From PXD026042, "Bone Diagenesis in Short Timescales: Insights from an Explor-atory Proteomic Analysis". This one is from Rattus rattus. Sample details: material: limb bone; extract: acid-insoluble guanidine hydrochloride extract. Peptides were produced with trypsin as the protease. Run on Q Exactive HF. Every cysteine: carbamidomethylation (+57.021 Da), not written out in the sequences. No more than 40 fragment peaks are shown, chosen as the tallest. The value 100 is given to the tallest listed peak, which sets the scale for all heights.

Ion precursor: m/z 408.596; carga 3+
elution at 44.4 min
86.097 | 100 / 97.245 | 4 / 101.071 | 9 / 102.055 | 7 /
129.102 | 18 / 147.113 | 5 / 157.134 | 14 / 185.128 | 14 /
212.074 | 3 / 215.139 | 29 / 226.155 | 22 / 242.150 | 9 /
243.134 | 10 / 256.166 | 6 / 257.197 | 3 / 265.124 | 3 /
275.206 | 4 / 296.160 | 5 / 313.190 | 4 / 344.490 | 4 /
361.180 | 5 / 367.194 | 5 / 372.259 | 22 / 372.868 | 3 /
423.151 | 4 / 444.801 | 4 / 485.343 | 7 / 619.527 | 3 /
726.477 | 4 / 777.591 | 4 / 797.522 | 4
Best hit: LELAALQLPKK
ID confidence: 0.99
Also possible: none in contention
Molecular formula: C57H102N14O15
Explained intensity: 85%
Cleavages seen: 7 of 10
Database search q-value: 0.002
Source protein: Integrin-binding sialoprotein (Ibsp, P13839)
Location: 129-139
Precursor neutral mass: 1222.766 Da
Labelled peaks:
86.097 L/I immonium
101.071 Q immonium
102.055 E immonium
129.102 y1-18
147.113 y1
157.134 int(LA-28)
185.128 int(LA)
215.139 a2
226.155 int(PK)
242.150 int(LQ)
243.134 b2
256.166 int(LAA)
257.197 y2-18
275.206 y2
372.259 y3
485.343 y4
726.477 y6
797.522 y7